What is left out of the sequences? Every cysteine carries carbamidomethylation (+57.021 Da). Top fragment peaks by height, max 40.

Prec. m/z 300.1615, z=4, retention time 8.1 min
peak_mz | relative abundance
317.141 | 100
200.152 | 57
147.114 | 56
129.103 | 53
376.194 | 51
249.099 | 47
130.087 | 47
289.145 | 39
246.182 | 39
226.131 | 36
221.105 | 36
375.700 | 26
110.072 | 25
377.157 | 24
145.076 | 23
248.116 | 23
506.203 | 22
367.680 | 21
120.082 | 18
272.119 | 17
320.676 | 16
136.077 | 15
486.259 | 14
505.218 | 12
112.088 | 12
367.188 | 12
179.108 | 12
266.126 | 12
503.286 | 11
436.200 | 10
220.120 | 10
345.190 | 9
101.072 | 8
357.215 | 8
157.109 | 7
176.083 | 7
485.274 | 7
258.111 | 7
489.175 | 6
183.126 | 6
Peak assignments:
Imm-Q	101.072
Imm-H	110.072
Imm-R-NH3	112.088
y1-H2O	129.103
y1-NH3	130.087
y1	147.114
y2	246.182
internal QE	258.111
internal QH	266.126
a2	289.145
b2	317.141
y5 2+	320.676
y3-H2O	357.215
y6-H2O 2+	375.700
y6-NH3 2+	376.194
y4-H2O	485.274
y4-NH3	486.259
y4	503.286
Sequence: RCLQHQEVK, probability 0.99
Modifications: only the fixed ones
Explained intensity: 55%
Bond coverage: 5 of 8
Protein: 5-formyltetrahydrofolate cyclo-ligase (MTHFS, P49914)
Protein positions: 159-167
Precursor neutral mass: 1196.617 Da
Order not shown by the fragments: R1-C2, L3-Q4, Q6-E7

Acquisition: Source organism: Homo sapiens. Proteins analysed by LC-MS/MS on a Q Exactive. Sample details: method: Q Exactive, LC-MS/MS. Peptides were generated by digestion with trypsin. Ions fragmented via HCD.